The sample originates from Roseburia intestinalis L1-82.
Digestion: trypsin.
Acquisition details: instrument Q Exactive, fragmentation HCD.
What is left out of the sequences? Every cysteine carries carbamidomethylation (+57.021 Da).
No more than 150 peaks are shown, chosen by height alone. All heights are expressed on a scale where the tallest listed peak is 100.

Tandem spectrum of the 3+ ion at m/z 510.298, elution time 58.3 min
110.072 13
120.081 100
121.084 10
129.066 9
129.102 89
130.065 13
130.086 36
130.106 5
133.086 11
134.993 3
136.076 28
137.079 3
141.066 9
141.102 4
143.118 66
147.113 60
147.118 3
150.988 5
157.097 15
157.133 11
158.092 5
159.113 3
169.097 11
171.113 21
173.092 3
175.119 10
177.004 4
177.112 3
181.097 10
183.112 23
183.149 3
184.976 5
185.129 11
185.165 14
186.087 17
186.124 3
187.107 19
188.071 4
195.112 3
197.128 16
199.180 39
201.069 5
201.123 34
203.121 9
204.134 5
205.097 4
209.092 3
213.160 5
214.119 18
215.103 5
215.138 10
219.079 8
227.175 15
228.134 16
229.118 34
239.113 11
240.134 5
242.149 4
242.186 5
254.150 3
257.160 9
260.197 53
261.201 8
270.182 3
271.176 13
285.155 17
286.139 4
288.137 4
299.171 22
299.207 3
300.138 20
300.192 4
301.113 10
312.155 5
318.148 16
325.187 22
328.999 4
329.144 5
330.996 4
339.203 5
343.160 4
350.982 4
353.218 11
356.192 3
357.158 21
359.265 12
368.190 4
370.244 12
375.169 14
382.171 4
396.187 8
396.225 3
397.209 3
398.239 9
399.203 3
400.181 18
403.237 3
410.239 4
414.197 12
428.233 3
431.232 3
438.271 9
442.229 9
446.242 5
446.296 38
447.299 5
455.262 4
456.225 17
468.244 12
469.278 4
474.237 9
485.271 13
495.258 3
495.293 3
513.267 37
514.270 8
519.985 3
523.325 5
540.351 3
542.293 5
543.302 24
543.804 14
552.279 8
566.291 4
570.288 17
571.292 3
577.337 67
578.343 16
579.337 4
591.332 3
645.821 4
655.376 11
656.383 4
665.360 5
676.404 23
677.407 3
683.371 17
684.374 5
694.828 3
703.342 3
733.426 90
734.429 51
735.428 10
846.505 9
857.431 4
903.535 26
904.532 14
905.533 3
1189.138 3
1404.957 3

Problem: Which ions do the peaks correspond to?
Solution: y1-H2O 129.10, y1-NH3 130.09, y1-H2O isotope 130.11, y1 147.11, internal GGA 186.09, a2 201.12, internal VGG 214.12, y4-NH3++ 215.14, internal GLG 228.13, b2 229.12, internal GAL 242.15, y2-H2O 242.19, y2 260.20, y2 isotope 261.20, internal LGV 270.18, internal VGGA 285.16, internal GVM 288.14, internal GGAL 299.17, internal VMS-H2O 300.14, a3 300.19, internal VMS 318.15, internal DVGG 329.14, y3 359.27, internal GVMS 375.17, internal MSVI 431.23, b5 442.23, y4 446.30, y4 isotope 447.30, a6 485.27, b6-H2O 495.26, b6 513.27, b6 isotope 514.27, y5 577.34, y5 isotope 578.34, a8 655.38, a8 isotope 656.38, b8-H2O 665.36, y6 676.40, y6 isotope 677.41, b8 683.37, b8 isotope 684.37, y7 733.43, y7 isotope 734.43, y7 2nd isotope 735.43, y8 846.51, y9 903.54, y9 isotope 904.53, y9 2nd isotope 905.53

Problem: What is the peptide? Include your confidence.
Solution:
- LDVGGALGLGVMSVIK | 99%

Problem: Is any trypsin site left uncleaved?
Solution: It has none.

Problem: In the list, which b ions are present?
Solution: b2, b5, b6 and b8.

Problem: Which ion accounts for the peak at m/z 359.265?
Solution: That's y3 at m/z 359.265, in other words the last 3 residues (VIK), charge 1+.